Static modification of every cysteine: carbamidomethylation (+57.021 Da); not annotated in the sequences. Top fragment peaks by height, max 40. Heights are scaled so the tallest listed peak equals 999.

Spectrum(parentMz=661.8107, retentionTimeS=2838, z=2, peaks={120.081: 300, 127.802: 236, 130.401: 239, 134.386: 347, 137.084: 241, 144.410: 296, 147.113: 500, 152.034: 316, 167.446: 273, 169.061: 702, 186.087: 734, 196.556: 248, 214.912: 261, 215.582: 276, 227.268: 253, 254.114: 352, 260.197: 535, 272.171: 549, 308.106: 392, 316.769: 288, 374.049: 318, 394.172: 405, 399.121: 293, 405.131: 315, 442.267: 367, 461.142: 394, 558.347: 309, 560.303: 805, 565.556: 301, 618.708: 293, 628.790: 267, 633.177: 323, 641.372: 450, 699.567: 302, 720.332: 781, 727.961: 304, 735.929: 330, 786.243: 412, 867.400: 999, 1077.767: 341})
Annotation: y1+ (147.113) | y2+ (260.197) | y6+ (560.303) | y7+ (720.332) | y8+ (867.400) | b2+ (186.087) | b2-NH3+ (169.061) | immonium F (120.081)
Top candidate: GQNGVFCGGADIK
P(correct): 0.99
Elemental formula: C55H87N17O19S
Calculated mass: 1321.6085 Da
Precursor mass error: -1.2 ppm
Explained intensity: 34%
Cleavages seen: 6 of 12
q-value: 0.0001
Source protein: Peroxisomal bifunctional enzyme (EHHADH, A0A671Z256)
Species: Sparus aurata
Precursor neutral mass: 1321.607 Da
Stretches of unproven order: G1-Q2, N3-V5, G8-D11

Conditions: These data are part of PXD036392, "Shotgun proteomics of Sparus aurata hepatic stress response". The sample was taken from Sparus aurata. The sample: material: liver; trial: net handling; time: 45 days. Enzymatic digestion was performed using trypsin. Data acquired on Q Exactive.